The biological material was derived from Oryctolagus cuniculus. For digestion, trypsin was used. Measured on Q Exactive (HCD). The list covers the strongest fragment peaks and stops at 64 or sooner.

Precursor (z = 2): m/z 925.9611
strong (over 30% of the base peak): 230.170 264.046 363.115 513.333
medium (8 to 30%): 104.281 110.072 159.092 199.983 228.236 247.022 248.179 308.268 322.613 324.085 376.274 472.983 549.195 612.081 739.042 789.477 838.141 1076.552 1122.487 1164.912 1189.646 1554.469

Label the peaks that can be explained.
376.274 y1+ +K[TMT6plex] | 513.333 y2+ +H | 789.477 y4+ +LY | 1076.552 y7+ +DGD | 1189.646 y8+ +L | 264.046 b2+ +C[Methylthio]N | 363.115 b3+ +V | 549.195 b4+ +W | 247.022 b2-NH3+ | 110.072 immonium H | 159.092 immonium W | 230.170 whole tag

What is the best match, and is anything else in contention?
C[Methylthio]NVWILDGDLYHK[TMT6plex] (99%)

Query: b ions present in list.
b2, b3 and b4.

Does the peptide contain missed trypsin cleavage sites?
There are none.

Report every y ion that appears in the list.
y1, y2, y4, y7 and y8.

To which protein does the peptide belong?
Dynein light intermediate chain (DYNC1LI2, G1SM56), residues 104 to 116; number of other genes with the same peptide: 1.